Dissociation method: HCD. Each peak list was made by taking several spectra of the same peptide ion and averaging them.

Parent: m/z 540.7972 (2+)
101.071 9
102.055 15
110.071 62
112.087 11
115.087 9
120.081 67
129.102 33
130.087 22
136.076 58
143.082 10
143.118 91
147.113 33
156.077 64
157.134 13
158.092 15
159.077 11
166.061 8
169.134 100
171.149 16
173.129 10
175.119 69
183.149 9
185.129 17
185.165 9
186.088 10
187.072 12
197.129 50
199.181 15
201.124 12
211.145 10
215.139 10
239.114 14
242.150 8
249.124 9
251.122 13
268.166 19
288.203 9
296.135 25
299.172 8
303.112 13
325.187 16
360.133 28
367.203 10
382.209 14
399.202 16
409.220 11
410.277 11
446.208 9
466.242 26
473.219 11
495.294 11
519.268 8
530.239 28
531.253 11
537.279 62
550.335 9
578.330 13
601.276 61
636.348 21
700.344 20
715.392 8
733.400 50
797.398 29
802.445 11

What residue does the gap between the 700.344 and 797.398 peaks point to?
Gap of 97.054 observed, consistent with residue mass 97.053 for proline (P).

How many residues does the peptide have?
11 residues in total.

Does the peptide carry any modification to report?
Yes, specifically oxidation on M10.

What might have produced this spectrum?
AVIPVAGLGM(ox)H (0.99)

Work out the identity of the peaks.
110.071  imm(H)
143.118  a2
156.077  y1
239.114  y2-CH4SO
242.150  internal AGL
268.166  internal PVA
296.135  y3-CH4SO
299.172  internal AGLG
303.112  y2
325.187  internal PVAG
360.133  y3
367.203  y8-CH4SO++
399.202  y8++
409.220  y4-CH4SO
466.242  y5-CH4SO
473.219  y4
495.294  internal PVAGLG
530.239  y5
537.279  y6-CH4SO
601.276  y6
636.348  y7-CH4SO
700.344  y7
733.400  y8-CH4SO
797.398  y8